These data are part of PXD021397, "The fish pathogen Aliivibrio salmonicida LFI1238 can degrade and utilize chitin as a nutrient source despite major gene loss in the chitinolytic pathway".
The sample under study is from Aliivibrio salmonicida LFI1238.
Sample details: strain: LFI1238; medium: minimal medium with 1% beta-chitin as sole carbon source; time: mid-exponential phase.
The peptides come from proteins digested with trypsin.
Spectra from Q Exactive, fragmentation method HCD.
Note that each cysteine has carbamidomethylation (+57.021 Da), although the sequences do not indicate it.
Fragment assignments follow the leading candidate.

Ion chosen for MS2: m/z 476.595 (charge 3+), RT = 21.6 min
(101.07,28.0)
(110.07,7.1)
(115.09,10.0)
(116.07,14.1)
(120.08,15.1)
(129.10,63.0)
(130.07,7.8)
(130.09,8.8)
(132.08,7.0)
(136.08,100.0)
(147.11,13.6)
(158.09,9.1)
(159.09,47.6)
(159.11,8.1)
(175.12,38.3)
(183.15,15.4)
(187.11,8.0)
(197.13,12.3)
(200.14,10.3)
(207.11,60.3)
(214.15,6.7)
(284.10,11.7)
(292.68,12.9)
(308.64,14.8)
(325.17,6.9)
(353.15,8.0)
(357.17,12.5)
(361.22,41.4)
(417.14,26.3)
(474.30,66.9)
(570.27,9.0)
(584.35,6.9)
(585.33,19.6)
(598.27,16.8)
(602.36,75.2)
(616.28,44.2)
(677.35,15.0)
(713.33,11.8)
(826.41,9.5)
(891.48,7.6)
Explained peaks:
| m/z | ion |
|---|---|
| 101.07 | imm(Q) |
| 158.09 | y1-NH3 |
| 159.11 | int. SV-CO |
| 175.12 | y1 |
| 187.11 | int. SV |
| 200.14 | b2 |
| 292.68 | y5-H2O^2 |
| 308.64 | b6^2 |
| 357.17 | b7^2 |
| 361.22 | y3 |
| 417.14 | int. PM[Oxidation]GD |
| 474.30 | y4 |
| 584.35 | y5-H2O |
| 585.33 | y5-NH3 |
| 598.27 | b6-H2O |
| 602.36 | y5 |
| 616.28 | b6 |
| 713.33 | b7 |
| 826.41 | b8 |
Match: KAPM[Oxidation]GDPLQISVR [0.99]
Theoretical neutral mass: 1426.7602 Da; Matched intensity: 51%; Source protein: Ferrous iron transport protein FeoA (VSAL_I2257, B6EJ16); Residues: 44-56; Taxon: Aliivibrio salmonicida